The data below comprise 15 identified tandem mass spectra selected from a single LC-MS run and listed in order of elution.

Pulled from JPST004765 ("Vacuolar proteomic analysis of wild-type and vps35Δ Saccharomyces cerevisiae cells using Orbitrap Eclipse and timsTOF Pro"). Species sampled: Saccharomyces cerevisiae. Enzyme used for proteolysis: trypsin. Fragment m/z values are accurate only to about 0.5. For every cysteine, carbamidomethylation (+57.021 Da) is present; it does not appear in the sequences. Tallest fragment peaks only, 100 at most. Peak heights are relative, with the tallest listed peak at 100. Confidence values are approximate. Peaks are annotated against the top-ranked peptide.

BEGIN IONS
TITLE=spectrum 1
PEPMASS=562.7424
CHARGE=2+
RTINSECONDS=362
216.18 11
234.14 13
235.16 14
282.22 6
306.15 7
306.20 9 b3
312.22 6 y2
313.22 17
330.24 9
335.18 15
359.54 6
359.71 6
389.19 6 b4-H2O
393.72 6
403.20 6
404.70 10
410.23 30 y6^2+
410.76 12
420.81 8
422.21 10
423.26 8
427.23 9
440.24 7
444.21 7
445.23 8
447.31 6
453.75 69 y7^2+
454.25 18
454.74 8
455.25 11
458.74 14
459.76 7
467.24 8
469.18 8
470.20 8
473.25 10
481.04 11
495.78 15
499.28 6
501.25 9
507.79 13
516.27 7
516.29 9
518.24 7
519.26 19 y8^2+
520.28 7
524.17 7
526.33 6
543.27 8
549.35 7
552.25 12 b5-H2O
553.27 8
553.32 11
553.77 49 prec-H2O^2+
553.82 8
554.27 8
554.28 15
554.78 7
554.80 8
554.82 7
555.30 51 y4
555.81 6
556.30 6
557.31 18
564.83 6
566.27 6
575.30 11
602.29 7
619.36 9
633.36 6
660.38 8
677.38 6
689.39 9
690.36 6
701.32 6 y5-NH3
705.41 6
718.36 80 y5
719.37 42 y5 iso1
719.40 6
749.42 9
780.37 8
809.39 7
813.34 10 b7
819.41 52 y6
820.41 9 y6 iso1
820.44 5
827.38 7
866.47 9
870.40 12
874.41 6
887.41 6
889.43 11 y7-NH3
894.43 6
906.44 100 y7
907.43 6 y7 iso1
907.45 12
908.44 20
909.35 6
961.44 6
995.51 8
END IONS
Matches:
1. SMSTYNEHR - 0.99

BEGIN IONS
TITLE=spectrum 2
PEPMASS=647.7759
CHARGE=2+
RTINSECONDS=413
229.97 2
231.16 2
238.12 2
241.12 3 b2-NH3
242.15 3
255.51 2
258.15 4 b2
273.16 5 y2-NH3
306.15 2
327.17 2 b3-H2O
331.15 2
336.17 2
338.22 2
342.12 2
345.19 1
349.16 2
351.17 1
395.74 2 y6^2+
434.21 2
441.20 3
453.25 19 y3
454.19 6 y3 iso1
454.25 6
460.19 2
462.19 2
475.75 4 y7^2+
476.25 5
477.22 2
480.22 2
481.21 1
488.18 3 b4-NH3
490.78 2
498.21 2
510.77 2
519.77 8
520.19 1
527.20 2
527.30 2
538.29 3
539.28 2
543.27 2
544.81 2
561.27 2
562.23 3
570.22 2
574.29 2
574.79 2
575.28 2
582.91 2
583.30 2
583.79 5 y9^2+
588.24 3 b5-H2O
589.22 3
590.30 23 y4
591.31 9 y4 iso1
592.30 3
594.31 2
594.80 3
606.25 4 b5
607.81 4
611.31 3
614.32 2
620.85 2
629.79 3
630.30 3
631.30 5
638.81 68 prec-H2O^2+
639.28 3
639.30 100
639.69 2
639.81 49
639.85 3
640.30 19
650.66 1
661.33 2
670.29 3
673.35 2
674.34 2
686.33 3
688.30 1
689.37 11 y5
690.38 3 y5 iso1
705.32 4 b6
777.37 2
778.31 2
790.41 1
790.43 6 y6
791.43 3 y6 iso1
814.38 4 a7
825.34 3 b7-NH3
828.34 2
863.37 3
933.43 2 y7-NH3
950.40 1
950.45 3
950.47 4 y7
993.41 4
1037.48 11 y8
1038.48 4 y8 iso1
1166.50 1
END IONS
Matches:
1. QESCTVHYDR - 0.99

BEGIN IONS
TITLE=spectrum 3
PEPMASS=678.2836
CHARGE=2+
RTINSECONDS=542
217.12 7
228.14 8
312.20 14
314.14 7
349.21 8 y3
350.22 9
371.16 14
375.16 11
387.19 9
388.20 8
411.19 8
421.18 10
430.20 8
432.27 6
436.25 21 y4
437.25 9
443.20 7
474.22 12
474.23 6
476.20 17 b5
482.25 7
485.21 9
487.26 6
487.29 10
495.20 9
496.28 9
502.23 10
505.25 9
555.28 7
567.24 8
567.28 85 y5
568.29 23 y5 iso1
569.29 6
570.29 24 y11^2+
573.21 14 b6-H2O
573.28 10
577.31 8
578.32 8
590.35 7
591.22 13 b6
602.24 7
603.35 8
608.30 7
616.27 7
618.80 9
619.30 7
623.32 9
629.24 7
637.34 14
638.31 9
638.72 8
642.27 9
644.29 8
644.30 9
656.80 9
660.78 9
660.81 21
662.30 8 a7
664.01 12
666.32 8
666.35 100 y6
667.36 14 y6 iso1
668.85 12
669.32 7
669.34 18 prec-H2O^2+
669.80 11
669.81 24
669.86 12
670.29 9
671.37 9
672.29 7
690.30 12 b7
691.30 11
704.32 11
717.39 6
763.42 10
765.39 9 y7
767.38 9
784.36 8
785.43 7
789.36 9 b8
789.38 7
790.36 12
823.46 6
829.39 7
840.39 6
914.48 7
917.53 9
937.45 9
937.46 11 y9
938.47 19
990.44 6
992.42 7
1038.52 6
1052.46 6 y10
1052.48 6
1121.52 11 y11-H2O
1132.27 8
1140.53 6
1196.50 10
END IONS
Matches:
1. TDSDGDVVMSDSK - 0.99

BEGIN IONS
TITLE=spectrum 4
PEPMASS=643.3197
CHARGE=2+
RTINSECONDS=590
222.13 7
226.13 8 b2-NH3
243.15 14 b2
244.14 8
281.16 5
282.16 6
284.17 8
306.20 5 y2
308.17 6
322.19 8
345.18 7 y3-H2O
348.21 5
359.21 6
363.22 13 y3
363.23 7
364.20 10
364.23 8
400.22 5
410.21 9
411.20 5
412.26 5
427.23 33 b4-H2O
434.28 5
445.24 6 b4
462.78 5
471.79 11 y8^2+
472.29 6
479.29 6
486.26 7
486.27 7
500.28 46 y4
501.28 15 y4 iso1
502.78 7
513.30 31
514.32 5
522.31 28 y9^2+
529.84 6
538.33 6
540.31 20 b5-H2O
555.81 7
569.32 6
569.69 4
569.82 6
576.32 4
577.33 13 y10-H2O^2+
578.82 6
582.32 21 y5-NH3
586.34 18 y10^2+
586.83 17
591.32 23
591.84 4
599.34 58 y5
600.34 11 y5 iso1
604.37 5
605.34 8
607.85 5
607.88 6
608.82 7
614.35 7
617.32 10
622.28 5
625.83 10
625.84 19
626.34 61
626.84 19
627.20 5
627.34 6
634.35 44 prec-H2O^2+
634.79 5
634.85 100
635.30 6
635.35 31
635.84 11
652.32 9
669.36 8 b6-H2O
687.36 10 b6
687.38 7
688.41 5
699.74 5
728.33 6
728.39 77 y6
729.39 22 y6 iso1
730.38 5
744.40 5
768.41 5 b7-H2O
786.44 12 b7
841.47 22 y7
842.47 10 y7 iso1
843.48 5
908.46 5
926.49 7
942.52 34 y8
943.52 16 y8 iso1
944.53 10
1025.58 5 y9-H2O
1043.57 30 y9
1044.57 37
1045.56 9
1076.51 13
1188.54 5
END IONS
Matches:
1. NQTTIEVHGMR - 0.99

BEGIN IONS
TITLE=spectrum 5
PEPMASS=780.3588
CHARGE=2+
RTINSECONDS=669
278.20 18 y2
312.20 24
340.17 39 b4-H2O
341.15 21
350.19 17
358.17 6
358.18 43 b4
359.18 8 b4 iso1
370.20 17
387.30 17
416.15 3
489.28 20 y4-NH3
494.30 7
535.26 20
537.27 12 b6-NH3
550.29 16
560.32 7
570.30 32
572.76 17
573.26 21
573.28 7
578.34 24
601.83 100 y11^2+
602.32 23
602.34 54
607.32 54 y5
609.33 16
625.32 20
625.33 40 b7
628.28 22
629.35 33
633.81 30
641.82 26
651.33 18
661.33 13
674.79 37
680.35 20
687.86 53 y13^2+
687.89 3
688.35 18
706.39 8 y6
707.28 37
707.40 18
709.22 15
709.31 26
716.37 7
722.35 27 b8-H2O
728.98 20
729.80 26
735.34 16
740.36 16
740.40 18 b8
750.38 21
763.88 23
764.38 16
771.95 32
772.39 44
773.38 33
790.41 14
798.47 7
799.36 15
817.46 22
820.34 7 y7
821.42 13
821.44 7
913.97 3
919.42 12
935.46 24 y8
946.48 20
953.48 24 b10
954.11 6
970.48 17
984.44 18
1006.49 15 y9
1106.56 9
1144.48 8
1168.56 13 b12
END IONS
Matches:
1. ANGDPVADNVTNNMK - 0.99

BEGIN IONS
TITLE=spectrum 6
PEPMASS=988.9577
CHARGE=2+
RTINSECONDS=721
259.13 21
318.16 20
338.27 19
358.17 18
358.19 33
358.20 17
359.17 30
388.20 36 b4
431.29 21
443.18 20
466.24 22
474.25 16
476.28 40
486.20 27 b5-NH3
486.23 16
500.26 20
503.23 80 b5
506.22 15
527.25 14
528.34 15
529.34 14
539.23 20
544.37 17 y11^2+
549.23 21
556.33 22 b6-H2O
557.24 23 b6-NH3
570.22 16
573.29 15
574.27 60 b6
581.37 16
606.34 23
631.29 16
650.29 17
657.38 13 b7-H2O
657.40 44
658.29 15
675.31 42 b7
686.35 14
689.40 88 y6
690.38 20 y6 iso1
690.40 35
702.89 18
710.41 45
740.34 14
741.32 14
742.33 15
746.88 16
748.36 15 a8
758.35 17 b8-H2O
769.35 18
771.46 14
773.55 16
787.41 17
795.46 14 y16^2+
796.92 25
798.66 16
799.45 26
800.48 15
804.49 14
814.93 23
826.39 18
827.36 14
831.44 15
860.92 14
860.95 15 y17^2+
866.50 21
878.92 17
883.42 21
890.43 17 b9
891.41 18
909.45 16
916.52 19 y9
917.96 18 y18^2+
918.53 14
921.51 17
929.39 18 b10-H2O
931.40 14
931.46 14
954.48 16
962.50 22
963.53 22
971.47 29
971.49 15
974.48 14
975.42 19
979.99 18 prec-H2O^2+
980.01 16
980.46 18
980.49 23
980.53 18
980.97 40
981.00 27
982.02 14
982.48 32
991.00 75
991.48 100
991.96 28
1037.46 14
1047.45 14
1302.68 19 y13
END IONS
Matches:
1. AANMDATTNGNGGINADTIR - 0.90

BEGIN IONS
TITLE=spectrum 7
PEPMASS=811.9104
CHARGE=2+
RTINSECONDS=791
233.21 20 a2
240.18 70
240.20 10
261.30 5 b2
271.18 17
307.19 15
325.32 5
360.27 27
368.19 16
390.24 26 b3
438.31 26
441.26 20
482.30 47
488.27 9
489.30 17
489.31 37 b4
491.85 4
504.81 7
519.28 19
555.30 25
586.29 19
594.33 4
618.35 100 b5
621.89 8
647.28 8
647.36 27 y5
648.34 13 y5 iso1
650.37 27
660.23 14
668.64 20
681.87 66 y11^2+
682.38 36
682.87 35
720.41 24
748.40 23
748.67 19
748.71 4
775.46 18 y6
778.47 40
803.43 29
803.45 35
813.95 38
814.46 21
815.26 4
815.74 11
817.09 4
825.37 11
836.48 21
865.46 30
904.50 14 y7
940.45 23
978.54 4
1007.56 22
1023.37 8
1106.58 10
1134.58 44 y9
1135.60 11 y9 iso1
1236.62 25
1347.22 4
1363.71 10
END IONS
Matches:
1. FIEVETEKEELEK - 0.99

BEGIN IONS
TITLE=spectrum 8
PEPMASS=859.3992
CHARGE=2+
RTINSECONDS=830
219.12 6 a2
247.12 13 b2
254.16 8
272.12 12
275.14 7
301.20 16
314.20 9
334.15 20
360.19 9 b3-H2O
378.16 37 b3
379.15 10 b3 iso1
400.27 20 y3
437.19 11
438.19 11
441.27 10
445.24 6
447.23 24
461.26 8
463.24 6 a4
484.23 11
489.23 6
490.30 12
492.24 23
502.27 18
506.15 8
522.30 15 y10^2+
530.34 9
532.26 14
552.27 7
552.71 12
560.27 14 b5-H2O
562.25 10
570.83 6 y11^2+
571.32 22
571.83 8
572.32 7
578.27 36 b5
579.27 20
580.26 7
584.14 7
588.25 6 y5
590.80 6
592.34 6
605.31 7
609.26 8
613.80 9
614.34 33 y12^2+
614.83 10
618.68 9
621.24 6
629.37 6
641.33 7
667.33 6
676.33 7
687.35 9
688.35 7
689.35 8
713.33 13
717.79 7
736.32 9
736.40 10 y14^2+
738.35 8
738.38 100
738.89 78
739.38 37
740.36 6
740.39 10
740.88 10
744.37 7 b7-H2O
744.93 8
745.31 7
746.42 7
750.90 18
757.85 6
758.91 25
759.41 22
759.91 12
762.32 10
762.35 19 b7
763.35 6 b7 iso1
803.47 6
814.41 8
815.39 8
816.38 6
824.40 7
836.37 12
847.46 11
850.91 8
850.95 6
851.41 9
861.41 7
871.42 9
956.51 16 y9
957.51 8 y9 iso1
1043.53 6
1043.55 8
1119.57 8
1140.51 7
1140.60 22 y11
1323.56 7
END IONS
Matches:
1. MDMLSPSPSPSTSPQR - 0.99

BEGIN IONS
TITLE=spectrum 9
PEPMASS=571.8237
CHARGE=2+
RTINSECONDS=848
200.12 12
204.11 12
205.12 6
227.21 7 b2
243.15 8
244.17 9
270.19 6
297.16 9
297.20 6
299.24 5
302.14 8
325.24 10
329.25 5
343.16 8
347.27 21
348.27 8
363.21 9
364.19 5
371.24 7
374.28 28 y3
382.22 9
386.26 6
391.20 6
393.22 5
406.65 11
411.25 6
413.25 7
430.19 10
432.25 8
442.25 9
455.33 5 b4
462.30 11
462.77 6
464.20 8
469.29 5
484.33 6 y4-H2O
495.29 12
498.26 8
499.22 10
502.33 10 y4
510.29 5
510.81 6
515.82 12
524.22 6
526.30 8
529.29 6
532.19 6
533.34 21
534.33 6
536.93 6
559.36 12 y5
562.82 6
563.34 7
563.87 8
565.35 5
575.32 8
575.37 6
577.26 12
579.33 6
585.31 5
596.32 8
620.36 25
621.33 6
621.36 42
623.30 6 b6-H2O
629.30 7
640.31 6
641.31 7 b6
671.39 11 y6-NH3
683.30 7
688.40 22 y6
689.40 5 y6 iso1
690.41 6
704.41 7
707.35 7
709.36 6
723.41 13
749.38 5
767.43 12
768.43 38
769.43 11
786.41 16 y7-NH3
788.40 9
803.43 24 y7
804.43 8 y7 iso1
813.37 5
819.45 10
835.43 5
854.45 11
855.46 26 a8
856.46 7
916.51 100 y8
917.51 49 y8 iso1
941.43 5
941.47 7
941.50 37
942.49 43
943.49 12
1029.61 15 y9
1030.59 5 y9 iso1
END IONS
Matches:
1. ILLDEGQNIK - 0.99

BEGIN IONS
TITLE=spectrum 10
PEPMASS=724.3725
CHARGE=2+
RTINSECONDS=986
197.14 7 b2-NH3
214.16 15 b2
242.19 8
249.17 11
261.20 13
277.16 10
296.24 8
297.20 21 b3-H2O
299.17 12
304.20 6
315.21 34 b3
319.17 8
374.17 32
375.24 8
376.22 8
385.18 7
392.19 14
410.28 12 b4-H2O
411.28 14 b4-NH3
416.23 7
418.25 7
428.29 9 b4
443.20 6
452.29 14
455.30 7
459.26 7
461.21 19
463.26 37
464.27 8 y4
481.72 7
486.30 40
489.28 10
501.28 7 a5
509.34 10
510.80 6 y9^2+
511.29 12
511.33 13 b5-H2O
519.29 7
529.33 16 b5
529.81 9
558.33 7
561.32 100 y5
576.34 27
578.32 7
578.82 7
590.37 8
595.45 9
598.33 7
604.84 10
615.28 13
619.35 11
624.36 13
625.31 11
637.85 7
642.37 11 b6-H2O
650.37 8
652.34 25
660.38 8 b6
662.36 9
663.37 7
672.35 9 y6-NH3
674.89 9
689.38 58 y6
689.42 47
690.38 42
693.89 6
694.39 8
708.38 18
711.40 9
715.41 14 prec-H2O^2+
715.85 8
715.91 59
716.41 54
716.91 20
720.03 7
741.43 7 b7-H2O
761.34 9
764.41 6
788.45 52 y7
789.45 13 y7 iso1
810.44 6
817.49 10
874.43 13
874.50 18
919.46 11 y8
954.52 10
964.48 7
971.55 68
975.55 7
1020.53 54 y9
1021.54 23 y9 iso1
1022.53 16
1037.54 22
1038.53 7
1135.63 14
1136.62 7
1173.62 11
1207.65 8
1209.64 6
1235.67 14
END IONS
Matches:
1. NVTITMVQPGTMR - 0.99

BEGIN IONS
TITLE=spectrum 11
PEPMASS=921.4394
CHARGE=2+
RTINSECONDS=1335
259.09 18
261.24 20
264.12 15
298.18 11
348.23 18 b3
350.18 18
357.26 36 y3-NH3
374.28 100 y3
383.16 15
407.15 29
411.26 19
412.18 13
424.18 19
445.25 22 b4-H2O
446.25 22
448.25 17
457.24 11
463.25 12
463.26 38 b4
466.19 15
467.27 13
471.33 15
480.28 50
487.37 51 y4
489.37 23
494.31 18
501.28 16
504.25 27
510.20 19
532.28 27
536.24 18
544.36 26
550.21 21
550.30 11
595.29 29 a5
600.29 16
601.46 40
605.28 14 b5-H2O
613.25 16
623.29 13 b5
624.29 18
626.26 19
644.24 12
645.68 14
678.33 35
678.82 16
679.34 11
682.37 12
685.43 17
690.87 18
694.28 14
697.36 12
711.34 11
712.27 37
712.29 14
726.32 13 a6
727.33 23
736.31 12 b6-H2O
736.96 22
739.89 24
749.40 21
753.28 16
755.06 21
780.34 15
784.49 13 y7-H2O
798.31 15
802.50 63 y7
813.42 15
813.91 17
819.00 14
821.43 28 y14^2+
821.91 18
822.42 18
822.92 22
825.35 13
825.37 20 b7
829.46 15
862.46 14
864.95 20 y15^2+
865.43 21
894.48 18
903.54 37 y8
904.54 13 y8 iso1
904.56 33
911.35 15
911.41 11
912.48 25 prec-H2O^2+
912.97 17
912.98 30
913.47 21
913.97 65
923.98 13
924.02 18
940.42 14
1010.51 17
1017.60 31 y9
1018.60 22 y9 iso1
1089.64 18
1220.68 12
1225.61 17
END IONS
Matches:
1. LSFDCMANTSDILNLK - 0.99

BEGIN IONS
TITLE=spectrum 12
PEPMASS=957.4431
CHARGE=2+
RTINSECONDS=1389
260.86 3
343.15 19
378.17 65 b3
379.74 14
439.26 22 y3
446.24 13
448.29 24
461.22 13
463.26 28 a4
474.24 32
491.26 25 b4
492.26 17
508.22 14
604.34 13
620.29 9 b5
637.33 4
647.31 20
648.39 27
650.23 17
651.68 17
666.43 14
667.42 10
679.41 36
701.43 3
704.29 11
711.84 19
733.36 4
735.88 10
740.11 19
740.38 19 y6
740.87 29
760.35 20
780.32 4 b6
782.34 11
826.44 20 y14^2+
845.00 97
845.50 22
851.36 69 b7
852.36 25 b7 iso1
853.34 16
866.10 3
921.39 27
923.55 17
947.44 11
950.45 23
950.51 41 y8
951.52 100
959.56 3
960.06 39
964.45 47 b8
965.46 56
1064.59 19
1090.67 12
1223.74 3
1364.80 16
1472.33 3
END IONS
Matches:
1. DFDIECALPISDVEYK - 0.99

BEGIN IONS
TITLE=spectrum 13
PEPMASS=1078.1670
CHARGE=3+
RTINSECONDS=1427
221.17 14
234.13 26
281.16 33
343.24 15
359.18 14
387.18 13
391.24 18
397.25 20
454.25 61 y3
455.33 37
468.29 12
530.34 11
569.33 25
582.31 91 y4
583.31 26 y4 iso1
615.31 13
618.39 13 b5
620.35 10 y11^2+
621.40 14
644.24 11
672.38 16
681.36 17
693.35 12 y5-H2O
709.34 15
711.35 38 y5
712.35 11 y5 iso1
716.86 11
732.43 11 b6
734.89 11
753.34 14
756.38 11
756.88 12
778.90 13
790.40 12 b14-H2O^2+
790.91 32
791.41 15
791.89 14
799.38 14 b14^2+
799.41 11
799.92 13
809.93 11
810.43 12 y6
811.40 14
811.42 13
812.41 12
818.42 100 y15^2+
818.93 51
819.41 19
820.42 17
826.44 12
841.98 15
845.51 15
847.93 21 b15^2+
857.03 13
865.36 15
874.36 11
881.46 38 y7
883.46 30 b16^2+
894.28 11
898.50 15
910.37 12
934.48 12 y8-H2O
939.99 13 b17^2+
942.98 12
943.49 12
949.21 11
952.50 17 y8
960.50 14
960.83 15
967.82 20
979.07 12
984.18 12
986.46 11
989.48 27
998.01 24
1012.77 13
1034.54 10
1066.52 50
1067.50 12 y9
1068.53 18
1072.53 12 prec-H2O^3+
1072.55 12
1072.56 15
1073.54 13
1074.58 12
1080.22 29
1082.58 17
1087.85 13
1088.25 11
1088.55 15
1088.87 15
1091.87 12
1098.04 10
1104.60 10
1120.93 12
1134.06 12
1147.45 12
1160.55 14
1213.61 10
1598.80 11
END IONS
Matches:
1. LDLLYNNAGQSCTFPALDATDAAVEQCFK - 0.90

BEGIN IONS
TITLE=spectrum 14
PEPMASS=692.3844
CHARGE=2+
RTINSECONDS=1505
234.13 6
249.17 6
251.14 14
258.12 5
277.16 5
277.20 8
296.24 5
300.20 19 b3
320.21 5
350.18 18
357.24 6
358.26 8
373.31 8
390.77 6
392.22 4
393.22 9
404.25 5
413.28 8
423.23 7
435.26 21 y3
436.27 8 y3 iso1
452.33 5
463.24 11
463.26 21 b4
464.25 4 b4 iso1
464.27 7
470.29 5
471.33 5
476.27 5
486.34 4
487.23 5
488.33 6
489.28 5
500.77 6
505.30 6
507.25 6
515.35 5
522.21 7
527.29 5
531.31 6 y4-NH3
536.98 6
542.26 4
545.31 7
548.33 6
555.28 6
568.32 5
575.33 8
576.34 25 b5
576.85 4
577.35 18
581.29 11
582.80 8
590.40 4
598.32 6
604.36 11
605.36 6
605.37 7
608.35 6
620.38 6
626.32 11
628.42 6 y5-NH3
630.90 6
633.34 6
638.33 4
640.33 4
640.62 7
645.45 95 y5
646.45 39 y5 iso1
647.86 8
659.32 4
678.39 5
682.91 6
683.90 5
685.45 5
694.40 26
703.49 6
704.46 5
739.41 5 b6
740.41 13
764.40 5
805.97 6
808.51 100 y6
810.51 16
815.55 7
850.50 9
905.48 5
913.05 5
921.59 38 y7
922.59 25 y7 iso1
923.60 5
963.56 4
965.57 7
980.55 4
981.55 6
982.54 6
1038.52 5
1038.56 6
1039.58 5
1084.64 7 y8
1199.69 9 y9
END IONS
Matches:
1. IADYLYPLFIR - 0.99

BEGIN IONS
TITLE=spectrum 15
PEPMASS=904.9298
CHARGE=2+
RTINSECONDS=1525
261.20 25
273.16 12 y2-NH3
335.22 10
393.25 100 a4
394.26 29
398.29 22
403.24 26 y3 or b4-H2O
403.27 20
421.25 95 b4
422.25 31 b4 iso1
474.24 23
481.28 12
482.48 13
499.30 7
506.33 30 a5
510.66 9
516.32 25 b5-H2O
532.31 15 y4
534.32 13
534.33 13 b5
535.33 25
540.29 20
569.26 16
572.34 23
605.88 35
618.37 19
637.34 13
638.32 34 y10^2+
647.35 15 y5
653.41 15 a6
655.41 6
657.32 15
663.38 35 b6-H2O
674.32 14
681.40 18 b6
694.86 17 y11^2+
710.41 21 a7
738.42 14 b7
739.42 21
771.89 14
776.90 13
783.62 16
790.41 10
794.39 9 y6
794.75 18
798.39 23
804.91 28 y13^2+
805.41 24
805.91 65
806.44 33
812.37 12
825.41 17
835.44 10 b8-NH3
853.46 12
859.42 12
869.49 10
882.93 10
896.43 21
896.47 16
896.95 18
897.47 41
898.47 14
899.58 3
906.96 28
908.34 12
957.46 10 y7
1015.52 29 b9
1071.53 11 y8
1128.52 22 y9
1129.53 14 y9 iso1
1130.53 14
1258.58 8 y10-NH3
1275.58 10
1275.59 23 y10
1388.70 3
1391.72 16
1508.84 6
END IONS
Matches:
1. SLGYLFGNYFDELDR - 0.99